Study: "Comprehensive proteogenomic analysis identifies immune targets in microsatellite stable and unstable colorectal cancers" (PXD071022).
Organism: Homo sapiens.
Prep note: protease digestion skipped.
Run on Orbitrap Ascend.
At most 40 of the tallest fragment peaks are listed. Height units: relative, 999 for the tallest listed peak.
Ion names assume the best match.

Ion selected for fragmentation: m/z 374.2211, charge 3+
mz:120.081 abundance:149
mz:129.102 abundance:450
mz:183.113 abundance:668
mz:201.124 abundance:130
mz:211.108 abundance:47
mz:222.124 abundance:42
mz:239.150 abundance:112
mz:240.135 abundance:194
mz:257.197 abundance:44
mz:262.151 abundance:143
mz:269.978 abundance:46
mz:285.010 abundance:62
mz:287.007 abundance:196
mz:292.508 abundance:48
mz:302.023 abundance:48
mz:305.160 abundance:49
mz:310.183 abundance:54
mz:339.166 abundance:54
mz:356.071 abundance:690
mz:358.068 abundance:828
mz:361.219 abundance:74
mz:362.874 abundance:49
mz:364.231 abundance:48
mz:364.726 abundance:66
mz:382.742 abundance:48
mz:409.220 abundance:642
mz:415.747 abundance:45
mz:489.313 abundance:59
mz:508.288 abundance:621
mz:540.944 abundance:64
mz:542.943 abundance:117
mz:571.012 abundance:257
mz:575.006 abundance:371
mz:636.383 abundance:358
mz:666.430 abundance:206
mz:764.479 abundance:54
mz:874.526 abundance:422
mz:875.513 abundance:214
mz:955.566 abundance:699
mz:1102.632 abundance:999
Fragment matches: b8 at 955.566; y3 at 409.220; y4 at 508.288; y7-H2O at 874.526; y5 at 636.383; y7-NH3 at 875.513; F immonium at 120.081; a2 at 201.124; y5-NH3^2 at 310.183; b3-H2O at 339.166; y6 at 764.479; y2-NH3 at 305.160; y6^2 at 382.742; b2-H2O at 211.108
Potential peptides:
#1 EVQKKVSRF [high, 99%]
Molecular formula: C50H85N15O14
Calculated monoisotopic mass: 1119.6400 Da
Error: +1.3 ppm
Matched intensity: 37%
Backbone bonds with an ion: 5 of 8
Observed mass: 1119.641 Da